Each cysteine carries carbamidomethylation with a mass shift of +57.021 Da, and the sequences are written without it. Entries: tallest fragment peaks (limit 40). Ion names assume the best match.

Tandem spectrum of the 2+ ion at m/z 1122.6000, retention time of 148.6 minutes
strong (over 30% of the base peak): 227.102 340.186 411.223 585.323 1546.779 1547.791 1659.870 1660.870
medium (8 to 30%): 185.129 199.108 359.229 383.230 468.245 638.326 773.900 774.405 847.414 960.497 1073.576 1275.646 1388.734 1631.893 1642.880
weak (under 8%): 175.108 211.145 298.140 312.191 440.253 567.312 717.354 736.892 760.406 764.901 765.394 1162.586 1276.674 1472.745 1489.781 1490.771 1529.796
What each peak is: 175.108 [y2 +GV], 359.229 [y4 +LA], 585.323 [y6 +PE], 211.145 [b2 +LP], 847.414 [b7], 960.497 [b8 +I], 1073.576 [b9 +L], 1275.646 [b11 +SD], 638.326 [b11^2], 1388.734 [b12 +L], 1489.781 [b13 +T], 1546.779 [b14 +G], 773.900 [b14^2], 1659.870 [b15 +I], 567.312 [y6-H2O], 1631.893 [y16-H2O], 764.901 [b14-H2O^2], 185.129 [internal-LA], 199.108 [internal-TP], 227.102 [internal-PE], 340.186 [internal-IPE], 411.223 [internal-PELA], 468.245 [internal-PELAG], 774.405 [b14^2 M+1], 1547.791 [b14 M+1], 1660.870 [b15 M+1]
Proposed peptide: LPWTPDHILSDLTGIPELAGV
Confidence: near certain
Precursor mass error: +0.7 ppm
Explained intensity: 89%
Backbone bonds with an ion: 11 of 20
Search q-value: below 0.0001
Protein: (S)-2-haloacid dehalogenase (dehII, Q5LKE4)
Protein's organism: Ruegeria pomeroyi
Stretches of unproven order: L1-P2, W3-H7, S10-D11, P16-E17, L18-A19, G20-V21

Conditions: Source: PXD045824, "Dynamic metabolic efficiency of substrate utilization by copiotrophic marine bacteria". Species listed for the study: Alteromonas macleodii and Ruegeria pomeroyi DSS-3. The sample: strain: DSS-3; material: cells; medium: acetate. Digestion protease: trypsin. The spectra were recorded on Orbitrap Fusion.